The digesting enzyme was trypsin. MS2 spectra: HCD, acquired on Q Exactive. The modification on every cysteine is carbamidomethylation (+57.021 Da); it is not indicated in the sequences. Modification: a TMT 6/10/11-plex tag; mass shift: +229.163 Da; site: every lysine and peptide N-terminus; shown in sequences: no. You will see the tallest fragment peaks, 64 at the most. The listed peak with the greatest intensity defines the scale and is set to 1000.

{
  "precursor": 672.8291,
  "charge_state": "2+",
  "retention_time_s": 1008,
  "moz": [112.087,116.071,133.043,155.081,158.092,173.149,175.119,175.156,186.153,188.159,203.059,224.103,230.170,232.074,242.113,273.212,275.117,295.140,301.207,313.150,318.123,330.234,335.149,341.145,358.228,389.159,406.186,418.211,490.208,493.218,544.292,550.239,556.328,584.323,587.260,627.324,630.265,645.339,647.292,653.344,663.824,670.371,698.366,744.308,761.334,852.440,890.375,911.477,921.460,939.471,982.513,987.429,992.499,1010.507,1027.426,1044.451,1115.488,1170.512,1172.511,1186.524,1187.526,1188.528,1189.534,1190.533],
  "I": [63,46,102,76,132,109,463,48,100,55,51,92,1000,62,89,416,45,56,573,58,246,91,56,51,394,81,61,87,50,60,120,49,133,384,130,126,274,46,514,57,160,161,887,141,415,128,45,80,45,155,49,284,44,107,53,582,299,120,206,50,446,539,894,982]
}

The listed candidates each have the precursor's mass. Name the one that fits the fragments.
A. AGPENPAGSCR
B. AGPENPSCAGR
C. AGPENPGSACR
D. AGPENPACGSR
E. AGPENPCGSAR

Answer: C, AGPENPGSACR. Counting the matched b and y ions gives 13 for A, 11 for B, 17 for C, 11 for D and 11 for E.

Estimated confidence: 0.99
Fragment annotation: 230.170 [whole tag], 698.366 [b5], 1044.451 [y10], 301.207 [b1], 647.292 [y6], 175.119 [y1], 273.212 [a1], 761.334 [y7], 358.228 [b2], 584.323 [b4], 987.429 [y9], 630.265 [y6-NH3], 318.123 [y2-NH3], 670.371 [a5], 663.824 [prec-H2O 2+], 939.471 [b8], 744.308 [y7-NH3], 556.328 [a4], 158.092 [y1-NH3], 852.440 [b7], 1010.507 [b9], 133.043 [immonium C(cam)], 224.103 [PGS-H2O internal], 330.234 [a2], 242.113 [PGS internal], 389.159 [y3-NH3], 911.477 [a8], 155.081 [GP internal], 112.087 [immonium R-NH3], 232.074 [AC internal], 406.186 [y3], 493.218 [y4], 313.150 [PGSA internal], 335.149 [y2], 1027.426 [y10-NH3], 341.145 [PEN internal], 550.239 [y5], 982.513 [a9], 921.460 [b8-H2O], 890.375 [y8], 992.499 [b9-H2O]